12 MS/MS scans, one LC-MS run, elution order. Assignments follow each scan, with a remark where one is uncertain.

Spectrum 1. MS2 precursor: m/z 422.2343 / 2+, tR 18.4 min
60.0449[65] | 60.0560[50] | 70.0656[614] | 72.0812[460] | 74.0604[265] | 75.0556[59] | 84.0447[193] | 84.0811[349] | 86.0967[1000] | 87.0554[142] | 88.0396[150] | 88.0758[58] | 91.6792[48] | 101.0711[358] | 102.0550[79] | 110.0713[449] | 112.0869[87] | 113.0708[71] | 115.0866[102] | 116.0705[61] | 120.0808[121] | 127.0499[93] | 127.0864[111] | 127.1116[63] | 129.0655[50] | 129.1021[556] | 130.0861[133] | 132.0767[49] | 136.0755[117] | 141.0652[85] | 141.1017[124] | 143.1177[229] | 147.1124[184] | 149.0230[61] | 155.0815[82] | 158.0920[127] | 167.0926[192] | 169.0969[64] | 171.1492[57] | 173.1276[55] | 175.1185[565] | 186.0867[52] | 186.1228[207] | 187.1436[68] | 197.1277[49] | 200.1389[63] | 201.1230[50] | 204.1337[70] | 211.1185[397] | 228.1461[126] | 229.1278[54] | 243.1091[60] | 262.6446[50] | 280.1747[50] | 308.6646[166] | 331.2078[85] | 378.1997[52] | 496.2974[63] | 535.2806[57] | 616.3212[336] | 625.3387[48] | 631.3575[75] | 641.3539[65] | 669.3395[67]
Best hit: unidentified

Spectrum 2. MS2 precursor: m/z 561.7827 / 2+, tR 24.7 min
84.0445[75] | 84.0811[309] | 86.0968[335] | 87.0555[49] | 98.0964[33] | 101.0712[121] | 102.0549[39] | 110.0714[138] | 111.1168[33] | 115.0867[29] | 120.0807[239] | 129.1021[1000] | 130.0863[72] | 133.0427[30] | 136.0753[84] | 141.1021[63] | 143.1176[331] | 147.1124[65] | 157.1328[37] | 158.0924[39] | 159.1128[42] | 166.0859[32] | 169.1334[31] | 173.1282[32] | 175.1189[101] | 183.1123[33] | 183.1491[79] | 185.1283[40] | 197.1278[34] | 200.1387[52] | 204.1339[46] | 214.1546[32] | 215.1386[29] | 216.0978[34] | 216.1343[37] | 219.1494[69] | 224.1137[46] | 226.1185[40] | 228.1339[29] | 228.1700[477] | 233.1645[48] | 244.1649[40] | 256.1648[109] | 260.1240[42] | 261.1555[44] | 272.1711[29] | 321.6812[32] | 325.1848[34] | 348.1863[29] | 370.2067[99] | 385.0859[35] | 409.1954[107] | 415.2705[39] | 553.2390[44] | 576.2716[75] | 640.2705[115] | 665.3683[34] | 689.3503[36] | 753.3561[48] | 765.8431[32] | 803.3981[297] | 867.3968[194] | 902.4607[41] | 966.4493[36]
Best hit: [Carbamidomethyl]-VVNISSSM[Oxidation]GR
Certainty: leaning
Alternatives: none
Ions assigned: L/I immonium at 86.10, N immonium at 87.06, a1 at 129.10, y1-17 at 158.09, y1 at 175.12, internal-NI-28 at 200.14, internal-NI at 228.13, a2 at 228.17, b2 at 256.16, b3 at 370.21, y5 at 553.24, y6-64 at 576.27, y6 at 640.27, y7 at 753.36, y8-64 at 803.40, y8 at 867.40, y9-64 at 902.46

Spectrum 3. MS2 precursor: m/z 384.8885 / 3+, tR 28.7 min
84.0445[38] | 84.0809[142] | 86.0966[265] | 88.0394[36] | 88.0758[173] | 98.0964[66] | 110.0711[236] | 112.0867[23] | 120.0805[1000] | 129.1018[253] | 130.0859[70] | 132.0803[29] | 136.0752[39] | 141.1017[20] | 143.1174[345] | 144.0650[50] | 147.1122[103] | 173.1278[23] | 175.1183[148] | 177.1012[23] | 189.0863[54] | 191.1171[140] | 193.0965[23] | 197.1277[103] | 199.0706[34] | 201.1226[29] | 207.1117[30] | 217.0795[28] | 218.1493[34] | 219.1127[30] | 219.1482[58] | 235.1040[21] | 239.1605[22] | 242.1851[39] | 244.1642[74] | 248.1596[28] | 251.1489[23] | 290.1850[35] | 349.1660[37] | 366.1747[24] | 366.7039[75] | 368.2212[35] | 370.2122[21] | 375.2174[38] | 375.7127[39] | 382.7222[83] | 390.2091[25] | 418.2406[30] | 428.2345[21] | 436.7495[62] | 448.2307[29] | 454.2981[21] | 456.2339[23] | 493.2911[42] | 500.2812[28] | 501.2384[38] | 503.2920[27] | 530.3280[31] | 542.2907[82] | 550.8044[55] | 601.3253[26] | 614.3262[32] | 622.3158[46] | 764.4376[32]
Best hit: [Carbamidomethyl]-IFAPNHVVAK
Certainty: tentative
Alternatives: none
Ions assigned: K-17 immonium at 84.08, L/I immonium at 86.10, H immonium at 110.07, F immonium at 120.08, y1-18 at 129.10, y1-17 at 130.09, a1 at 143.12, y1 at 147.11, internal-FA-28 at 191.12, y2-17 at 201.12, y2 at 218.15, internal-FA at 219.11, a2 at 290.19, y7^2 at 382.72, y8^2 at 418.24, internal-PNHV at 448.23, y7 at 764.44

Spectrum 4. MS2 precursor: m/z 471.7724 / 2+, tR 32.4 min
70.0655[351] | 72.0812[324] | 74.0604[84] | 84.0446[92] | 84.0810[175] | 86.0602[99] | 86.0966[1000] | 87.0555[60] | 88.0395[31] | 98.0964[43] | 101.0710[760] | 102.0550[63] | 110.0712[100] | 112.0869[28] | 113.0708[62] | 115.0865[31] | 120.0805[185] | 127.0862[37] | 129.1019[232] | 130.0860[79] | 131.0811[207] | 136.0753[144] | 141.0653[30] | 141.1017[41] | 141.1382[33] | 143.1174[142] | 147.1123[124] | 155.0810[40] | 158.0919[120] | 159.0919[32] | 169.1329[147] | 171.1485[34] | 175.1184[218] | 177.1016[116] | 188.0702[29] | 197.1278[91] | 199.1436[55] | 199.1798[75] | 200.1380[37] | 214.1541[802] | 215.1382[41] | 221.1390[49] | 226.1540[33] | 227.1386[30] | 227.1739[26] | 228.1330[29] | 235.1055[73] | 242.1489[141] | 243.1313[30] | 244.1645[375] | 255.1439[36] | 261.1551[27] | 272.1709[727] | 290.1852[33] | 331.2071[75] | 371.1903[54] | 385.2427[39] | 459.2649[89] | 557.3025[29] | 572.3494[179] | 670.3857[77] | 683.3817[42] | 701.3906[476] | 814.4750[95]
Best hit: [Carbamidomethyl]-ALELQGVR
Certainty: fairly confident
Alternatives: none
Theoretical neutral mass: 941.5294 Da
Ions assigned: V immonium at 72.08, E-18 immonium at 84.04, L/I immonium at 86.10, a1 at 101.07, E immonium at 102.06, R-17 immonium at 112.09, y1-17 at 158.09, y1 at 175.12, a2 at 214.15, internal-LE-28 at 215.14, b2 at 242.15, internal-LE at 243.13, y3 at 331.21, b3 at 371.19, y4 at 459.26, y5 at 572.35, y6-18 at 683.38, y6 at 701.39, y7 at 814.48

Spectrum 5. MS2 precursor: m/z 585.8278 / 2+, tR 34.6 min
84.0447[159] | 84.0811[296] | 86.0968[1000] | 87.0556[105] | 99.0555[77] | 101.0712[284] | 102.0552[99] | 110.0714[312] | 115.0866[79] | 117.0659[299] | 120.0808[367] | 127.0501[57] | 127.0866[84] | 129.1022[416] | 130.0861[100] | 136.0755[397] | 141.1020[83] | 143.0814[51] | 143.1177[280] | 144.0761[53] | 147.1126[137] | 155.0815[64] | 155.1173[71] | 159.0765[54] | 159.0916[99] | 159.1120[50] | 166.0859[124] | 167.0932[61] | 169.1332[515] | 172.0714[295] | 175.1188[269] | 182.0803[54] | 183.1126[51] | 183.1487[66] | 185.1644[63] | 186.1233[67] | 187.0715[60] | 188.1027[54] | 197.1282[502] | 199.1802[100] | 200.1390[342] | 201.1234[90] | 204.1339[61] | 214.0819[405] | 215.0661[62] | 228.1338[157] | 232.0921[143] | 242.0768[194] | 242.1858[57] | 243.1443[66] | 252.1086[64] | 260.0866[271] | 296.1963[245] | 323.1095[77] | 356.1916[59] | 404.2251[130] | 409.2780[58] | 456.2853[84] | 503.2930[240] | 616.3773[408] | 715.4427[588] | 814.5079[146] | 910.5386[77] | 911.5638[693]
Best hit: [Carbamidomethyl]-SDPVVIVSAAR
Certainty: leaning
Alternatives: none
Ions assigned: L/I immonium at 86.10, a1 at 117.07, y1 at 175.12, a2 at 232.09, b2-18 at 242.08, y5-18^2 at 243.14, b2 at 260.09, internal-PVV at 296.20, y4 at 404.23, internal-PVVI at 409.28, y9^2 at 456.29, y5 at 503.29, y6 at 616.38, y7 at 715.44, y8 at 814.51, y9 at 911.56

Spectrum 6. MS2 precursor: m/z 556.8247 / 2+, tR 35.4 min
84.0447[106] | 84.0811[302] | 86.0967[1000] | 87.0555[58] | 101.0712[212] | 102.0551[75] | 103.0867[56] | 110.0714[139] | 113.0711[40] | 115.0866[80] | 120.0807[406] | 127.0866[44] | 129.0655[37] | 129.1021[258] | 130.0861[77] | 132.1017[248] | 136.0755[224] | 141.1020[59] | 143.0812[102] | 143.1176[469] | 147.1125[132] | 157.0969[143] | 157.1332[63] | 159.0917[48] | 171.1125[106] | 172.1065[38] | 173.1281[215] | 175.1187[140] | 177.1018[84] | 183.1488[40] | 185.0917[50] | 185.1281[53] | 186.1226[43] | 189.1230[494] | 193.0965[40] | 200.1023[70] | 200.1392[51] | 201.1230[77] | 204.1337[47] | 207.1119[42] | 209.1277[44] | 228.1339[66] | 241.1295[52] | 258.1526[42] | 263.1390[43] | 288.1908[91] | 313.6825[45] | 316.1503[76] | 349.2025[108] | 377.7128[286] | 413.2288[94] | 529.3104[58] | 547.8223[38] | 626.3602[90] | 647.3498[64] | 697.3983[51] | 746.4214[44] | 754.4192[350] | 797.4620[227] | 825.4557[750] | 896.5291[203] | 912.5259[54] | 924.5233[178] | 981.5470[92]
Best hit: TRPTVAAGAVGL
Certainty: confident
Alternatives: none
Theoretical neutral mass: 1111.6350 Da
Ions assigned: L/I immonium at 86.10, internal-AG-28 at 101.07, internal-AA-28 at 115.09, internal-AG at 129.07, internal-VG-28 at 129.10, y1 at 132.10, internal-AA at 143.08, internal-VG at 157.10, y2-18 at 171.11, internal-TV-28 at 173.13, y2 at 189.12, internal-AAG at 200.10, internal-TV at 201.12, internal-GAV at 228.13, b2-17 at 241.13, b2 at 258.15, y3 at 288.19, b6^2 at 313.68, b7^2 at 349.20, b8^2 at 377.71, b9^2 at 413.23, precursor-18^2 at 547.82, b6 at 626.36, b7 at 697.40, b8 at 754.42, a9 at 797.46, b9 at 825.46, a10 at 896.53, b10 at 924.52, b11 at 981.55

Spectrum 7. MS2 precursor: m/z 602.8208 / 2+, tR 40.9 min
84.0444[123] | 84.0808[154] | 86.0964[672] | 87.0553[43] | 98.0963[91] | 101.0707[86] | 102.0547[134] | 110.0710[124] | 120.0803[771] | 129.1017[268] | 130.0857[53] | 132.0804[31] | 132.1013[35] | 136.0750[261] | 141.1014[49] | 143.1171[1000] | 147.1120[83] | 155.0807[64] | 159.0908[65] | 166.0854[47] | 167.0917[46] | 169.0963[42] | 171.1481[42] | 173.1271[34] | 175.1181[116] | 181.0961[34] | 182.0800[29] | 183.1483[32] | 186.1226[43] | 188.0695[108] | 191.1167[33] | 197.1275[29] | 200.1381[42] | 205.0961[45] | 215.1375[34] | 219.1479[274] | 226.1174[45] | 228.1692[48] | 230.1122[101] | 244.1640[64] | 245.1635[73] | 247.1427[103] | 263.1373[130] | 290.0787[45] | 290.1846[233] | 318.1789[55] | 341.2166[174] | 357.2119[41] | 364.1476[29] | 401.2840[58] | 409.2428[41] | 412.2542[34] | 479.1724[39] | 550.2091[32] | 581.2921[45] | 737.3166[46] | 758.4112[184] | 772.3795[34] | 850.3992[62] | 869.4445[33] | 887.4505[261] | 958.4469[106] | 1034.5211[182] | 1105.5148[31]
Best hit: [Carbamidomethyl]-IFEGANDILR
Certainty: leaning
Alternatives: none
Ions assigned: E-18 immonium at 84.04, L/I immonium at 86.10, N immonium at 87.06, E immonium at 102.05, F immonium at 120.08, a1 at 143.12, y1 at 175.12, a2 at 290.18, b2 at 318.18, y3 at 401.28, y7 at 758.41, y8-18 at 869.44, y8 at 887.45, y9 at 1034.52

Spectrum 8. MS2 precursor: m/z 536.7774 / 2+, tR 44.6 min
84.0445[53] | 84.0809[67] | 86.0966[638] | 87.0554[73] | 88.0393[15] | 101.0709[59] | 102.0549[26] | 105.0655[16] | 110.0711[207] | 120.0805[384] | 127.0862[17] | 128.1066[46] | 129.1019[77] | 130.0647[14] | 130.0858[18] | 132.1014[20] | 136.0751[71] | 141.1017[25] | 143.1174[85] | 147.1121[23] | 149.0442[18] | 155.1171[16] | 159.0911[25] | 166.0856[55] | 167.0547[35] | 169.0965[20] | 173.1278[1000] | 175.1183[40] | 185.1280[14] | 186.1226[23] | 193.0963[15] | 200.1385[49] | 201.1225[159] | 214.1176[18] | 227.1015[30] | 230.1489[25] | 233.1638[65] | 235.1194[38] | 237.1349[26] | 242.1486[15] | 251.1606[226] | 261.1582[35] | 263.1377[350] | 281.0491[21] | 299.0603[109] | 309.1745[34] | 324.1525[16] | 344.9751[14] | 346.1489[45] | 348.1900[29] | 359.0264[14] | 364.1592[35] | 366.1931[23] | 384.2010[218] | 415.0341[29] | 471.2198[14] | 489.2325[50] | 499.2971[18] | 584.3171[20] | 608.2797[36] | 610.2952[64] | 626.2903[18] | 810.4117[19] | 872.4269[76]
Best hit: SIFVHPEPF
Certainty: confident
Alternatives: none
Theoretical neutral mass: 1071.5389 Da
Ions assigned: E-18 immonium at 84.04, L/I immonium at 86.10, E immonium at 102.05, H immonium at 110.07, F immonium at 120.08, y1 at 166.09, a2 at 173.13, b2 at 201.12, internal-PE at 227.10, internal-IF-28 at 233.16, internal-HP at 235.12, internal-VH at 237.13, internal-IF at 261.16, y2 at 263.14, internal-PEP at 324.15, internal-HPE-18 at 346.15, b3 at 348.19, internal-HPE at 364.16, internal-FVH at 384.20, y4-18 at 471.22, y4 at 489.23, b5 at 584.32, y5-18 at 608.28, y5 at 626.29, b7 at 810.41, y7 at 872.43

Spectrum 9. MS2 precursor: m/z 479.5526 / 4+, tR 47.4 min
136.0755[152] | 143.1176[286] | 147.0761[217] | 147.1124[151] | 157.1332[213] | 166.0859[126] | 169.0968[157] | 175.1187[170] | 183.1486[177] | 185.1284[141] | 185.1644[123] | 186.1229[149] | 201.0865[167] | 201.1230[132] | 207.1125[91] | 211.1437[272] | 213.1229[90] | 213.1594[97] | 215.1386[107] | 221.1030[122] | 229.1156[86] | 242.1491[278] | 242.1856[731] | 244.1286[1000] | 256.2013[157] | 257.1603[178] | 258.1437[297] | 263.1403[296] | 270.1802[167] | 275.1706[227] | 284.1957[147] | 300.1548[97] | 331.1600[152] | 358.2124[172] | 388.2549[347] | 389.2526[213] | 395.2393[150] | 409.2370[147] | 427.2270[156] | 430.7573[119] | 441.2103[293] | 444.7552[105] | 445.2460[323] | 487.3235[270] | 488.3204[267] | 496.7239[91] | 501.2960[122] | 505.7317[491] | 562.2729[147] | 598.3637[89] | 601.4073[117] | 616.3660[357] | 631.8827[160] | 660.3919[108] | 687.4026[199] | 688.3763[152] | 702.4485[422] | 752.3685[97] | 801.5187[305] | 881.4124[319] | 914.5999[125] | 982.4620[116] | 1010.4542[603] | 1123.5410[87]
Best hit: LAGLLKPGGH[Carbamidomethyl]LVTLVTLR
Certainty: tentative
Alternatives: [Carbamidomethyl]-LAGLLKPGGHLVTLVTLR [doubtful]; LAGLLK[Carbamidomethyl]PGGHLVTLVTLR [doubtful]
The site of the modification is ambiguous.
Ions assigned, taking the likeliest candidate: a2 at 157.13, y1 at 175.12, b2 at 185.13, y3-18^2 at 186.12, b3 at 242.15, y3 at 389.25, y4 at 488.32, b10^2 at 501.30, b12-18^2 at 598.36, y5 at 601.41, y12^2 at 660.39, y6 at 702.45, y7 at 801.52, y8 at 914.60

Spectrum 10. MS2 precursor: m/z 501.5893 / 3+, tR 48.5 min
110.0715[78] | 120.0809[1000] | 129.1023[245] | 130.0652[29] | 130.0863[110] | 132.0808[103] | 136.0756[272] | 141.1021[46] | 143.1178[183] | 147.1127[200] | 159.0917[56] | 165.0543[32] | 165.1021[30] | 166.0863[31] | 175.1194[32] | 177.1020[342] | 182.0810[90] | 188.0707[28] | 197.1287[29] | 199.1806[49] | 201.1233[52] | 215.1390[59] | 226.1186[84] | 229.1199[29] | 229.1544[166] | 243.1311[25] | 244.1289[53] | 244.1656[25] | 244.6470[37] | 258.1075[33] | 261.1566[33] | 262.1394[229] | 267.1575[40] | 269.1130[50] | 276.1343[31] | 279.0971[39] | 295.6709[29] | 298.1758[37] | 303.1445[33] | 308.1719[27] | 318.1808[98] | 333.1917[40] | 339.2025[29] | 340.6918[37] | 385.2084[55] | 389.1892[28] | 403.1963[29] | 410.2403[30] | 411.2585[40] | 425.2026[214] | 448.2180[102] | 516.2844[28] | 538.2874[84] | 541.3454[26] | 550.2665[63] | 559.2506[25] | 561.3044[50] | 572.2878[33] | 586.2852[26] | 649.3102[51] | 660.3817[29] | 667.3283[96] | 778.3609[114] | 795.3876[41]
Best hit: [Carbamidomethyl]-FKDIFQEIYDK
Certainty: leaning
Alternatives: none
Ions assigned: F immonium at 120.08, y1-18 at 129.10, y1-17 at 130.09, Y immonium at 136.08, y1 at 147.11, a1 at 177.10, internal-DI-28 at 201.12, internal-DI at 229.12, y2-18 at 244.13, internal-QE at 258.11, y2 at 262.14, internal-FQ at 276.13, internal-YD at 279.10, b2 at 333.19, y6-18^2 at 389.19, y3 at 425.20, b3 at 448.22, y4 at 538.29, b4 at 561.30, y5 at 667.33, y6-17 at 778.36, y6 at 795.39

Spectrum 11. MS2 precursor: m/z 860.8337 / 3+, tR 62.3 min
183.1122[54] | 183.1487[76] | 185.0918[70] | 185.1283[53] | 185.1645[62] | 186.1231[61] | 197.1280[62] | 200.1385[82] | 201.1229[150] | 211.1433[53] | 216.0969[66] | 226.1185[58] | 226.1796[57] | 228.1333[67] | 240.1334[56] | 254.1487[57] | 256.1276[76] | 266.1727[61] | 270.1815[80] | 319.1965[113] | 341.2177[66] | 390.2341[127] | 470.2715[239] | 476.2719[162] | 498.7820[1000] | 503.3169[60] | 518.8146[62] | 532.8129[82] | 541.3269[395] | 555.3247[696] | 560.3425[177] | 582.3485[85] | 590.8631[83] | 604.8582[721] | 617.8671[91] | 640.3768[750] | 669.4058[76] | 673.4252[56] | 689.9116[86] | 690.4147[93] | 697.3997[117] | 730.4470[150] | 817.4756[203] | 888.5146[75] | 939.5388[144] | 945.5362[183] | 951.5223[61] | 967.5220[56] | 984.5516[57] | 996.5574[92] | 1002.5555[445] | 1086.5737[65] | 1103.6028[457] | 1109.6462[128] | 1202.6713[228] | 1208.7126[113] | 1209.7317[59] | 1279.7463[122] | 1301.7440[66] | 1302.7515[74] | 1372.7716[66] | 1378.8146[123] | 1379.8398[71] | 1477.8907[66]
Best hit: unidentified

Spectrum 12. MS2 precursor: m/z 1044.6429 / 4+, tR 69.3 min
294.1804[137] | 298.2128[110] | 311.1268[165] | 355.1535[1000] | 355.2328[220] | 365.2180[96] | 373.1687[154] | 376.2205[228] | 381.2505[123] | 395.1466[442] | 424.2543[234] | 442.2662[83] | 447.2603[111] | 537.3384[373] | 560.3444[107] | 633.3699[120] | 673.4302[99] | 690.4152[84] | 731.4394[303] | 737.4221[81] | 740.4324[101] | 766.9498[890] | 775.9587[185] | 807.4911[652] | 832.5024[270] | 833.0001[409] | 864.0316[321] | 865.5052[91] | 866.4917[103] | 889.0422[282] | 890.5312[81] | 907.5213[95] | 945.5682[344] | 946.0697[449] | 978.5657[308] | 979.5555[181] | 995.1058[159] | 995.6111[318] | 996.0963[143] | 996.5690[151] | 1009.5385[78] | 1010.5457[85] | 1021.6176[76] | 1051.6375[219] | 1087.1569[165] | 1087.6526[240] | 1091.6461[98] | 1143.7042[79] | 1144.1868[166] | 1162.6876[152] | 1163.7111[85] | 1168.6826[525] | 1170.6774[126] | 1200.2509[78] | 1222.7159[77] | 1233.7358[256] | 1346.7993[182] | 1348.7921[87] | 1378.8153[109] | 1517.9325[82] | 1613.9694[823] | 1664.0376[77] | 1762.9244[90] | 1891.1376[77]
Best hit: [Carbamidomethyl]-LAISIPNRVFPITALILLALVYLPGILAAILQLYRGTK
Certainty: leaning
Alternatives: none
Ions assigned: internal-ALI at 298.21, b3 at 355.23, internal-LVY at 376.22, internal-LPGI at 381.25, b4-18 at 424.25, b4 at 442.27, internal-ALVY at 447.26, b5-18 at 537.34, b11^2 at 633.37, b13-18^2 at 731.44, y6 at 737.42, b13^2 at 740.43, b14-18^2 at 766.95, b14^2 at 775.96, y15^2 at 807.49, b15^2 at 832.50, b15^2 iso1 at 833.00, y16^2 at 864.03, y7 at 865.51, b16^2 at 889.04, b17^2 at 945.57, b17^2 iso1 at 946.07, y8 at 978.57, y18^2 at 995.11, y18^2 iso1 at 995.61, b9 at 1021.62, y19^2 at 1051.64, y20^2 at 1087.16, y20^2 iso1 at 1087.65, y9 at 1091.65, b21^2 at 1143.70, y10 at 1162.69, b10 at 1168.68, y22^2 at 1200.25, y11 at 1233.74, y12 at 1346.80, b12 at 1378.82, y15 at 1613.97

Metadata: Runs compare knockout and wild-type samples across two acquisition batches. The later batch pairs liver and lung samples from individual knockout and wild-type animals; the earlier batch splits samples into H and L groups. The sample: material: liver. Peptides were generated by digestion with trypsin. Note that fragmentation was by HCD.